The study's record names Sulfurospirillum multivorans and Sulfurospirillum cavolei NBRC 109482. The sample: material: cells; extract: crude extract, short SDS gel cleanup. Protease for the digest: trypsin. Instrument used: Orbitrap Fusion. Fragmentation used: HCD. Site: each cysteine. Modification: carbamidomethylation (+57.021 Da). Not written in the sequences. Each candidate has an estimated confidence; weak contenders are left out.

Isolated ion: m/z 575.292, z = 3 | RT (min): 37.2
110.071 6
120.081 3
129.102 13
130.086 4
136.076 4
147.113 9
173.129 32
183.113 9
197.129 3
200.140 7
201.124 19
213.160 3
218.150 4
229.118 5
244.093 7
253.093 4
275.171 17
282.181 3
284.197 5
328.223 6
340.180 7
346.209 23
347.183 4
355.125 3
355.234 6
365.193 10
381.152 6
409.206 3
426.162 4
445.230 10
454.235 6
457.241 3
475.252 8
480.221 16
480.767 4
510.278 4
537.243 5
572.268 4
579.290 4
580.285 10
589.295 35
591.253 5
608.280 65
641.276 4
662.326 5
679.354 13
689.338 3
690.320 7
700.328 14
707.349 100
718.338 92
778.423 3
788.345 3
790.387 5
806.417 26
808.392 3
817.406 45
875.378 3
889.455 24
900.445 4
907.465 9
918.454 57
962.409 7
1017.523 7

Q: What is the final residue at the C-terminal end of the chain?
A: Lysine, K.

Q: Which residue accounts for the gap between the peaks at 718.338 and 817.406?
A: The two peaks differ by 99.068; this matches valine (V), residue mass 99.068.

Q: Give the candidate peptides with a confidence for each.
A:
1) NLHDGAVVTVENEAGAK (confident, 99%)

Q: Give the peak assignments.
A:
- 147.113: y1
- 218.150: y2
- 275.171: y3
- 346.209: y4
- 475.252: y5
- 589.295: y6
- 718.338: y7
- 817.406: y8
- 409.206: y8 2+
- 918.454: y9
- 1017.523: y10
- 365.193: b3
- 480.221: b4
- 537.243: b5
- 608.280: b6
- 707.349: b7
- 806.417: b8
- 907.465: b9
- 454.235: b9 2+
- 129.102: y1-H2O
- 130.086: y1-NH3
- 201.124: y2-NH3
- 457.241: y5-H2O
- 572.268: y6-NH3
- 700.328: y7-H2O
- 900.445: y9-H2O
- 347.183: b3-H2O
- 591.253: b6-NH3
- 689.338: b7-H2O
- 690.320: b7-NH3
- 889.455: b9-H2O
- 445.230: b9-H2O 2+
- 200.140: a2
- 580.285: a6
- 679.354: a7
- 778.423: a8
- 229.118: internal-VE
- 244.093: internal-EN
- 253.093: internal-HD
- 381.152: internal-HDGA
- 110.071: immonium H

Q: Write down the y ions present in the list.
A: y1, y2, y3, y4, y5, y6, y7, y8, y9 and y10.